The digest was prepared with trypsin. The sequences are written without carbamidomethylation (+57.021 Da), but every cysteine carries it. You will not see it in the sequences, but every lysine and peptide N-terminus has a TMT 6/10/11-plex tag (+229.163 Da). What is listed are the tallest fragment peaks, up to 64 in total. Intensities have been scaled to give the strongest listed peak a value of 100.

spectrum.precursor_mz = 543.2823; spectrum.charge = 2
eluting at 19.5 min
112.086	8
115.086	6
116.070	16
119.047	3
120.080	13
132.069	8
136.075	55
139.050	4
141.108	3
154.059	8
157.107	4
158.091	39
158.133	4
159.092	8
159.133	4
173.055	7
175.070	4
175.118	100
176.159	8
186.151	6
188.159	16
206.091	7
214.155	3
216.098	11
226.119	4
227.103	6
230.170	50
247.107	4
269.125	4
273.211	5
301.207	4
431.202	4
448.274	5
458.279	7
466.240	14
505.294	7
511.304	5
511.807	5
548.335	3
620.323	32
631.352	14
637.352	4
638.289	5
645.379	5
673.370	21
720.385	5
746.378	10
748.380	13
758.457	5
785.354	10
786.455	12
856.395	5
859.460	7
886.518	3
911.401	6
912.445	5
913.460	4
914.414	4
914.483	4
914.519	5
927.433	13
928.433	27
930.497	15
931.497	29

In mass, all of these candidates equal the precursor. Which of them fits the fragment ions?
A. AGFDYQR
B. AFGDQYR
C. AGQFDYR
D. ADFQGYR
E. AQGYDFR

AFGDQYR, candidate B.

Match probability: 98%
Fragment matches: {"112.086": "R-NH3 immonium", "120.080": "F immonium", "136.075": "Y immonium", "157.107": "y1-H2O", "158.091": "y1-NH3", "173.055": "internal-GD", "175.118": "y1", "230.170": "cleaved tag", "273.211": "a1", "301.207": "b1", "448.274": "b2", "466.240": "y3", "505.294": "b3", "620.323": "b4", "638.289": "y5", "720.385": "a5", "748.380": "b5", "785.354": "y6"}